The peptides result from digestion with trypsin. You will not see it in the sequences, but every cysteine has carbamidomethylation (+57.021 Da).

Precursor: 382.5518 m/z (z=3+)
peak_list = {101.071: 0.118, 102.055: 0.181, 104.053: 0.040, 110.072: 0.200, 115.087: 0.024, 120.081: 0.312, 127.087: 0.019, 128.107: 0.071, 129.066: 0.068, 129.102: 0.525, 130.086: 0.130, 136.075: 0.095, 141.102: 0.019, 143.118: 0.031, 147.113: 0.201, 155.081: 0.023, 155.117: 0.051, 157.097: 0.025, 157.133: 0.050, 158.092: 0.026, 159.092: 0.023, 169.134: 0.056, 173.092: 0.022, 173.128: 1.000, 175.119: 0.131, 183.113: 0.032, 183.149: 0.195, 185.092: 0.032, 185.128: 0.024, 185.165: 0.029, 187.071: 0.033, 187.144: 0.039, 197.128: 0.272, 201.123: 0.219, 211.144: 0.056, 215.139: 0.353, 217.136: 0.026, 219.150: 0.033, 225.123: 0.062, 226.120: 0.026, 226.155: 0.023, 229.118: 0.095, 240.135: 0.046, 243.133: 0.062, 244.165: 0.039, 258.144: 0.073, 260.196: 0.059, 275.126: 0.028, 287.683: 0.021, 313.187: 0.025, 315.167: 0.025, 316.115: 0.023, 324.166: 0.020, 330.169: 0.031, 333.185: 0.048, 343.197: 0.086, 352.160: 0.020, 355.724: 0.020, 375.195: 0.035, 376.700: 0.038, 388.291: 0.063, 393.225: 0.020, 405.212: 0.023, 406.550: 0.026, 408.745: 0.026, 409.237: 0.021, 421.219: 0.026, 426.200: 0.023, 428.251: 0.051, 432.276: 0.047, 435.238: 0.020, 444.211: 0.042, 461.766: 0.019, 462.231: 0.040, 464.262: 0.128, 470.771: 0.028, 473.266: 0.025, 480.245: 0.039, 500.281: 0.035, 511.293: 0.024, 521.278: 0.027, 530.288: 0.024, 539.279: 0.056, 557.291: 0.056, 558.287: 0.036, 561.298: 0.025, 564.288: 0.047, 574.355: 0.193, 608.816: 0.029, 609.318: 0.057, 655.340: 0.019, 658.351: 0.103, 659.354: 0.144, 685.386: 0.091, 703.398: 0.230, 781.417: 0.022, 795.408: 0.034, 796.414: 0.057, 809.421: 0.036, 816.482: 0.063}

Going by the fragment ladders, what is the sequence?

Precursor m/z = 382.5518, charge = 3+, neutral mass = 1144.634 Da.

The y series is read from the C-terminus and starts from water plus a proton (19.018):
y1 147.113: +128.095 = K
y2 260.196: +113.083 = L/I
y3 388.291: +128.095 = K
y ion 574.355: +186.064 = a gap consistent with W, or A + D, or E + G
y ion 703.398: +129.043 = E
y ion 816.482: +113.084 = L/I
Delta (MH+ - last y): 329.16 = an open gap

We read the b series from the N-terminus, starting from a proton (1.007):
b2 201.123: +200.116 = a gap consistent with L/I + S, or T + V
b3 330.169: +129.046 = E

Combined: <gap 200.116>ELE<gap 186.064>KLK. These steps give only the mass of each gap. I and L are not distinguished.

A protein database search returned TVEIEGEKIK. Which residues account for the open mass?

200.116: TV, 200.116 by calculation
186.064: GE, 186.064 by calculation
The whole peptide comes to 1144.634 Da, against 1144.634 measured.

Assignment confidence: 0.99
Peak annotations:
m/z 147.113: y1
m/z 260.196: y2
m/z 388.291: y3
m/z 574.355: y5
m/z 287.683: y5++
m/z 703.398: y6
m/z 816.482: y7
m/z 408.745: y7++
m/z 473.266: y8++
m/z 201.123: b2
m/z 330.169: b3
m/z 129.102: y1-H2O
m/z 130.086: y1-NH3
m/z 685.386: y6-H2O
m/z 343.197: y6-H2O++
m/z 464.262: y8-H2O++
m/z 183.113: b2-H2O
m/z 173.128: a2
m/z 315.167: int. GEK
m/z 316.115: int. EGE
m/z 428.251: int. GEKI
m/z 444.211: int. EGEK
m/z 102.055: immonium E
Another precursor seems to contribute: VPLPSVHHPVETGR/4 at m/z 381.96, with y1 175.119, b2 197.128, y4 462.231, y5 561.298, y6 658.351, y7 795.408